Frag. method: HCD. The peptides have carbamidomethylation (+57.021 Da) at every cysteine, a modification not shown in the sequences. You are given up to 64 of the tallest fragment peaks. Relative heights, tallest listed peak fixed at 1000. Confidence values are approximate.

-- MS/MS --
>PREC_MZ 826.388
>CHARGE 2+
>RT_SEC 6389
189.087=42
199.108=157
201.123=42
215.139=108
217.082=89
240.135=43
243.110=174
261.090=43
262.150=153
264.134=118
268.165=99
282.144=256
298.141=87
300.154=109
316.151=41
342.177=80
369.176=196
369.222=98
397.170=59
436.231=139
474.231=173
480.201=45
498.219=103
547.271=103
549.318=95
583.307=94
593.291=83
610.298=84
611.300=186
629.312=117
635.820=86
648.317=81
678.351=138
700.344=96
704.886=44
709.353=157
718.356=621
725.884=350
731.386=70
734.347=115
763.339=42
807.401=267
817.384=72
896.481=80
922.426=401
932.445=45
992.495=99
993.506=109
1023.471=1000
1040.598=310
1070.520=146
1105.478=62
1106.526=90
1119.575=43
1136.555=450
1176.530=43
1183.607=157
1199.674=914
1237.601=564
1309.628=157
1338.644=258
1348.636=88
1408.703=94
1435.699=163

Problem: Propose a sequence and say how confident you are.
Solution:
  TDPTTLTDEEINRF | firm

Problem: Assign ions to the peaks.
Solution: y3 = 436.231, y4 = 549.318, y5 = 678.351, y6 = 807.401, y7 = 922.426, y8 = 1023.471, y9 = 1136.555, y10 = 1237.601, y11 = 1338.644, y12 = 1435.699, y12²⁺ = 718.356, b2 = 217.082, b6 = 629.312, y10-H2O²⁺ = 610.298, y12-H2O²⁺ = 709.353, b4-H2O = 397.170, b5-H2O = 498.219, b6-H2O = 611.300, a2 = 189.087, precursor-H2O²⁺ = 817.384, int(PT) = 199.108, int(TL) = 215.139, int(PTT-H2O) = 282.144, int(PTT) = 300.154